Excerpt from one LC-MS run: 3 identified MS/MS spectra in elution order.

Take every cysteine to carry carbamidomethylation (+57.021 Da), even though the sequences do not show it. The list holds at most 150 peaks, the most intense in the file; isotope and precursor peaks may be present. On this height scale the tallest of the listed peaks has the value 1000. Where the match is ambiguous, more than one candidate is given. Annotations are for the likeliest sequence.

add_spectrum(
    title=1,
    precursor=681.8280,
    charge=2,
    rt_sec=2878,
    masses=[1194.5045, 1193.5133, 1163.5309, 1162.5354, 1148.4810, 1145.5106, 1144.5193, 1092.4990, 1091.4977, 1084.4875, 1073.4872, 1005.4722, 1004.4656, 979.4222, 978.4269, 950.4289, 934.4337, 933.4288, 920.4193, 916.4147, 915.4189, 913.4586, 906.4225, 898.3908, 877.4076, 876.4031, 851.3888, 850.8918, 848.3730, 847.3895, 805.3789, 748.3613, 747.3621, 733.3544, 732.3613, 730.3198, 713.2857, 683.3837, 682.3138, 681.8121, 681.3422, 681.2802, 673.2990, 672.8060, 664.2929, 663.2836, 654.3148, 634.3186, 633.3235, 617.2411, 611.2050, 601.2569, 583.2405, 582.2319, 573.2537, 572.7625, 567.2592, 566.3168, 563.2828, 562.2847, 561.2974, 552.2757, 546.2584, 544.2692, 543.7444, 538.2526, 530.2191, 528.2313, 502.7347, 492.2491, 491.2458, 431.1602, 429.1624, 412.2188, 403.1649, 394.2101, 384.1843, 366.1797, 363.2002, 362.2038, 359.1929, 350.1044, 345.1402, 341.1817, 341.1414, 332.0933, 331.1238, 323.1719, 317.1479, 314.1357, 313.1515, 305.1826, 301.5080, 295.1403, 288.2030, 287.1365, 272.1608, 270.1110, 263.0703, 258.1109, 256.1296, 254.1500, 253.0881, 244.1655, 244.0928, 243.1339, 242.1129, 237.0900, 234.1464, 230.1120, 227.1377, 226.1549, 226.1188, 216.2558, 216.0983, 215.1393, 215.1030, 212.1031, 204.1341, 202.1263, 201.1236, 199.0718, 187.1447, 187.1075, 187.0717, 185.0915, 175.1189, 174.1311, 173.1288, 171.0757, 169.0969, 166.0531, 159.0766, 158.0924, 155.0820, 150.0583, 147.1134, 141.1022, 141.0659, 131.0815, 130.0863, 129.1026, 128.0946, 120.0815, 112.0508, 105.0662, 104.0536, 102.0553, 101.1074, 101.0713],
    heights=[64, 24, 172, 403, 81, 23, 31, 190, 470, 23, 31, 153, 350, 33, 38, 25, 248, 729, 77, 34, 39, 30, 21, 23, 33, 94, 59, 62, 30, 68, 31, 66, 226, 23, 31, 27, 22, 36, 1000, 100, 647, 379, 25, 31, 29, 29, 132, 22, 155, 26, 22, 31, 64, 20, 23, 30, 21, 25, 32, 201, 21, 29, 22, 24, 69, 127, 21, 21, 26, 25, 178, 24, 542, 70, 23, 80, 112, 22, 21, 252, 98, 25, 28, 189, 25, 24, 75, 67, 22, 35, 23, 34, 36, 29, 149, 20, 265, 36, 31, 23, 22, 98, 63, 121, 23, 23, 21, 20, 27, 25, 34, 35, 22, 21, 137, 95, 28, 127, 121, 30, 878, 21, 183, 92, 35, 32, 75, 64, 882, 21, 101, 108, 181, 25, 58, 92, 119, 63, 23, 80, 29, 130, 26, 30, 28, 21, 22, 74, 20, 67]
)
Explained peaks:
ion	m/z
a2	173.1288
b2	201.1236
y10	933.4288
y12	1091.4977
y13	1162.5354
y11	1004.4656
b3	272.1608
y4	362.2038
y10 M+1	934.4337
y8	747.3621
y6	562.2847
y12 M+1	1092.4990
b4-H2O	341.1817
internal AS	159.0766
y5	491.2458
y13 M+1	1163.5309
y7	633.3235
y11 M+1	1005.4722
internal SAG	216.0983
y1-H2O	129.1026
internal ASA-H2O	212.1031
a3	244.1655
y2	204.1341
y1	147.1134
b3-H2O	254.1500
b4	359.1929
y9	876.4031
y2-NH3	187.1075
internal AS-CO	131.0815
immonium E	102.0553
b5-H2O	412.2188
y8 M+1	748.3613
a2 M+1	174.1311
y10-H2O	915.4189
internal GE	187.0717
y10-H2O M+1	916.4147
y3	305.1826
y9 M+1	877.4076
y6 M+1	563.2828
y12-H2O	1073.4872
y13-H2O	1144.5193
y13-H2O++	572.7625
b2 M+1	202.1263
y1-NH3	130.0863
internal SAGE	345.1402
y11++	502.7347
internal ASA	230.1120
y5 M+1	492.2491
y6-H2O	544.2692
internal AS-H2O	141.0659
y13-NH3++	573.2537
internal AGE	258.1109
internal EN	244.0928
internal ASAG	287.1365
immonium K	101.1074
Candidate sequences:
- SLASAGENAAEGTGK | very high
Protein match: protein-serine/threonine phosphatase (PPM1G, A0A8V0Y864)

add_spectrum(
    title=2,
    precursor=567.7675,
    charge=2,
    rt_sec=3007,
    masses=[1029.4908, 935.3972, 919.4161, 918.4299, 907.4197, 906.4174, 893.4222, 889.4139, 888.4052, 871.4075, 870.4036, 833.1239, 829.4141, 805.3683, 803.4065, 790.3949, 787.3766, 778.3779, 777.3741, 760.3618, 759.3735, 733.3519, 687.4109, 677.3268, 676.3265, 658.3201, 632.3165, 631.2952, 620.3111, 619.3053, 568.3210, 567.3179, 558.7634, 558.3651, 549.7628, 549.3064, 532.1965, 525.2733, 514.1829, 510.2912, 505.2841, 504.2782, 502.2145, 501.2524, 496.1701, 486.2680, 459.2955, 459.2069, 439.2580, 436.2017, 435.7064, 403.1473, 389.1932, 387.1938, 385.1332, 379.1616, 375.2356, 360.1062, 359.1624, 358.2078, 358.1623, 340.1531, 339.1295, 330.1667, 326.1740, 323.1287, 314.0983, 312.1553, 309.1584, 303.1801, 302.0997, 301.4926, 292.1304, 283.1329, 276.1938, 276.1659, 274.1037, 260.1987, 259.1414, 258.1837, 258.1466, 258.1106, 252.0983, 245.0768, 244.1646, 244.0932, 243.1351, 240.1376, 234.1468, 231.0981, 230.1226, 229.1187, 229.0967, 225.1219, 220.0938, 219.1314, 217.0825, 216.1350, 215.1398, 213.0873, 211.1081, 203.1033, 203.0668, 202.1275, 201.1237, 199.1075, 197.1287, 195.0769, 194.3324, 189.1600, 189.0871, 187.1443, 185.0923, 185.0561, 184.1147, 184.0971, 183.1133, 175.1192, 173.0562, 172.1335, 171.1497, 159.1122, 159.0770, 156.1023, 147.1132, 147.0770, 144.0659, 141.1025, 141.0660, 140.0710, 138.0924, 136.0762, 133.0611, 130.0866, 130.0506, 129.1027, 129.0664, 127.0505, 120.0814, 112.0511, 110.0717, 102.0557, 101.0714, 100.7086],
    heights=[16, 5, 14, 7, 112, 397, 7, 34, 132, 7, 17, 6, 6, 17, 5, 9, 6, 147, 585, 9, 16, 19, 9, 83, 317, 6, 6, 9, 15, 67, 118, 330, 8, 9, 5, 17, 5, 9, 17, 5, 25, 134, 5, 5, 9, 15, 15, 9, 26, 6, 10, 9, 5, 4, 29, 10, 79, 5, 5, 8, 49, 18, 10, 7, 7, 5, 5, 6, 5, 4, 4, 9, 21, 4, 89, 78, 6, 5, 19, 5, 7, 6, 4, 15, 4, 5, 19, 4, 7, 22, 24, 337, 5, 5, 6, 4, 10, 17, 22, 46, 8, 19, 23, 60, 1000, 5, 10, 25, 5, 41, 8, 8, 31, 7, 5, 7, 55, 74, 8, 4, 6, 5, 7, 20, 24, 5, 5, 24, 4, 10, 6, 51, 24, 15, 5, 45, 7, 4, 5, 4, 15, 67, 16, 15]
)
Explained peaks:
ion	m/z
a2	201.1237
y7	777.3741
y8	906.4174
b2	229.1187
y6	676.3265
y7 M+1	778.3779
y4	504.2782
y8-H2O	888.4052
y8 M+1	907.4197
y6 M+1	677.3268
y3	375.2356
y2	276.1659
y1	175.1192
immonium E	102.0557
y5	619.3053
a2 M+1	202.1275
b3	358.1623
internal ET-H2O	213.0873
y8-H2O M+1	889.4139
y4 M+1	505.2841
b2 M+1	230.1226
internal ET	231.0981
internal LE-CO	215.1398
internal LE	243.1351
internal ET-CO	203.1033
y2-NH3	259.1414
b3-H2O	340.1531
y4-H2O	486.2680
y5 M+1	620.3111
internal DE	245.0768
internal DE-CO	217.0825
b4	459.2069
internal ETGD	403.1473
b2-H2O	211.1081
internal GD	173.0562
y3-NH3	358.2078
precursor-H2O++	558.7634
a3	330.1667
internal TG	159.0770
internal TGD	274.1037
y6-H2O	658.3201
y7++	389.1932
y9-H2O++	501.2524
b3 M+1	359.1624
internal LE-H2O	225.1219
internal GDE	302.0997
internal TG-H2O	141.0660
Candidate sequences:
- DLETGDEVTR | very high

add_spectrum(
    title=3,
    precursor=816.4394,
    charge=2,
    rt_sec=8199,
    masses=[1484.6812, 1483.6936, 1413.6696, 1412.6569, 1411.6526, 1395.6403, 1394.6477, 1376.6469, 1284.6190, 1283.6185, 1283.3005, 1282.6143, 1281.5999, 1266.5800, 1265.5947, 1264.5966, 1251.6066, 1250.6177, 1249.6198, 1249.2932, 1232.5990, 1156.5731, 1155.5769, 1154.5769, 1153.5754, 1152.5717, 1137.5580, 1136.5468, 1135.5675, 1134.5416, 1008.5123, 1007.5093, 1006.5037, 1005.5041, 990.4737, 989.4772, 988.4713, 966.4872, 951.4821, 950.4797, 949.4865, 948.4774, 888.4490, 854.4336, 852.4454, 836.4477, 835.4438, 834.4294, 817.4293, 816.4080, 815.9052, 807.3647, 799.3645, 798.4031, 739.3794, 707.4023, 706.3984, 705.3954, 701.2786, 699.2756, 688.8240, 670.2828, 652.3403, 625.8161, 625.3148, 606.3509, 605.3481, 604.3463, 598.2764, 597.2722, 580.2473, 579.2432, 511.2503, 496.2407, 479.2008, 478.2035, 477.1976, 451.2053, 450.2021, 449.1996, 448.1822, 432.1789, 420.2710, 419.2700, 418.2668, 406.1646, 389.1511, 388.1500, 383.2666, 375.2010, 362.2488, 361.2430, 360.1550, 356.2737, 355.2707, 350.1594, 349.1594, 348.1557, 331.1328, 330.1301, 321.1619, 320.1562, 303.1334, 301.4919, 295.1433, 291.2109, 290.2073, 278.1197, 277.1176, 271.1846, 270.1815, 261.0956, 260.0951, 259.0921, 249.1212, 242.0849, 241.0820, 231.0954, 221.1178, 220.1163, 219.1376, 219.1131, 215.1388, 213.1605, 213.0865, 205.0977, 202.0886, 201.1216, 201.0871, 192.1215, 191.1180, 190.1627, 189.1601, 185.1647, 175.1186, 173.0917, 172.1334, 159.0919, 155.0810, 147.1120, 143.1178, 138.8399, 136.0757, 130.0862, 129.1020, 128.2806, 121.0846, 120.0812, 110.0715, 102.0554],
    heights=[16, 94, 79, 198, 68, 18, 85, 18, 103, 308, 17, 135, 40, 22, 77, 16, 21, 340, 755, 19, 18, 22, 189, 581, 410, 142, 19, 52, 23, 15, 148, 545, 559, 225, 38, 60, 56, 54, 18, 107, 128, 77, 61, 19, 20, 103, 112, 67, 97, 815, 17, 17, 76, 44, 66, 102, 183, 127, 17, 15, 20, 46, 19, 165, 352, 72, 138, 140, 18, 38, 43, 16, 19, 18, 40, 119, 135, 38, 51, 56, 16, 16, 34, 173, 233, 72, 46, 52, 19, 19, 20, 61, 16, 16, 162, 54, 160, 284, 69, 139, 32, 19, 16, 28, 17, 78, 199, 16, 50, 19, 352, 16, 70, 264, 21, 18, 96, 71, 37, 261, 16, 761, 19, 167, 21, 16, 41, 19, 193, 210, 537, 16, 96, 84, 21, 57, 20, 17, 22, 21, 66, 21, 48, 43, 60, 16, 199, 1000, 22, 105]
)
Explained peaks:
ion	m/z
y12	1249.6198
b3	270.1815
y12++	625.3148
y12 M+1	1250.6177
b2	213.1605
y12++ M+1	625.8161
a4	355.2707
y11	1152.5717
y9-NH3	949.4865
y8-NH3	835.4438
immonium E	102.0554
y8-NH3 M+1	836.4477
a2	185.1647
y9-H2O	948.4774
y7	739.3794
y9	966.4872
immonium Y	136.0757
y1	175.1186
y8	852.4454
y6	652.3403
b4	383.2666
b3 M+1	271.1846
internal PGENL	511.2503
y12-NH3	1232.5990
a4 M+1	356.2737
y11-H2O	1134.5416
Candidate sequences:
- VLGIPGENLSGVYSAR | very high
Protein match: NADPH:adrenodoxin oxidoreductase, mitochondrial (FDXR, A0A8V1AJY3)

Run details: Conditions of this sample: organism: Gallus gallus; fraction: high-pH fraction 7. Proteolysis was carried out with trypsin. Mass spectrometer Q Exactive, fragmentation HCD.